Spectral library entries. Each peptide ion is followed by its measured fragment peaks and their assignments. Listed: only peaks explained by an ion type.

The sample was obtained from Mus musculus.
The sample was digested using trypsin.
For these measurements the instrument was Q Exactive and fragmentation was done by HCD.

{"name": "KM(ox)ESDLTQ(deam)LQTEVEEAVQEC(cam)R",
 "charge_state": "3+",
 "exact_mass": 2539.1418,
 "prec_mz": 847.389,
 "ions": [[175.119,27,"y1"],[201.123,21,"internal DL-CO"],[203.102,9,"internal TQ(deam)-CO"],[212.103,12,"internal QT-H2O"],[213.087,18,"internal TQ(deam)-H2O"],[229.117,11,"internal DL"],[230.113,11,"internal QT"],[231.097,40,"internal TQ(deam)"],[242.149,26,"internal LQ"],[259.092,13,"internal EE"],[330.167,11,"internal DLT"],[335.149,36,"y2"],[358.160,13,"internal EVE"],[464.191,32,"y3"],[466.706,14,"b8-H2O++"],[592.251,66,"y4"],[607.237,14,"b5"],[646.807,10,"b11++"],[691.317,52,"y5"],[720.320,25,"b6"],[757.376,13,"b7-CH4SO"],[762.357,71,"y6"],[803.363,23,"b7-H2O"],[821.372,12,"b7"],[891.399,58,"y7"],[932.400,14,"b8-H2O"],[950.413,72,"b8"],[1002.426,12,"y8-H2O"],[1020.441,100,"y8"],[1063.500,21,"b9"],[1119.510,58,"y9"],[1191.554,18,"b10"],[1248.552,28,"y10"],[1349.599,32,"y11"],[1477.661,11,"y12"]]}
Estimated probability: 99%

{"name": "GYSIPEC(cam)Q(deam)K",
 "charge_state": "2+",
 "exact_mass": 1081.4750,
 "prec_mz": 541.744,
 "ions": [[84.045,14,"immonium E-H2O"],[84.081,38,"immonium K-NH3"],[86.097,100,"immonium L/I"],[102.055,7,"immonium E"],[129.102,33,"y1-H2O"],[130.086,10,"y1-NH3"],[133.042,5,"immonium C(cam)"],[136.075,68,"immonium Y"],[147.112,12,"y1"],[173.128,23,"internal SI-CO"],[193.096,71,"a2"],[199.107,4,"internal PE-CO"],[201.122,6,"internal SI"],[221.091,34,"b2"],[227.102,8,"internal PE"],[276.153,4,"y2"],[290.079,8,"internal EC(cam)"],[290.112,37,"b3-H2O"],[308.123,27,"b3"],[331.642,12,"y5++"],[387.131,14,"internal PEC(cam)"],[436.185,27,"y3"],[516.172,13,"internal PEC(cam)Q(deam)"],[565.228,9,"y4"],[644.269,5,"y5-H2O"],[662.279,95,"y5"],[775.360,6,"y6"],[862.392,11,"y7"]]}
Estimated probability: 99%

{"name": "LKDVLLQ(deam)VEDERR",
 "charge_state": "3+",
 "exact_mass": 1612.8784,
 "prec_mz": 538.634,
 "ions": [[112.087,5,"immonium R-NH3"],[166.113,5,"y2++"],[175.119,30,"y1"],[230.635,12,"y3++"],[242.186,5,"b2"],[328.186,16,"internal DVL"],[331.220,11,"y2"],[357.212,6,"b3"],[402.204,10,"y6++"],[441.271,4,"internal DVLL"],[460.262,11,"y3"],[500.938,5,"y12+++"],[523.268,15,"y8++"],[579.809,20,"y9++"],[629.344,41,"y10++"],[677.850,4,"y11-H2O++"],[686.857,100,"y11++"],[750.904,21,"y12++"],[786.375,5,"y6-NH3"],[915.419,7,"y7-NH3"],[932.440,6,"y7"],[1028.505,6,"y8-NH3"]]}
Estimated probability: 99%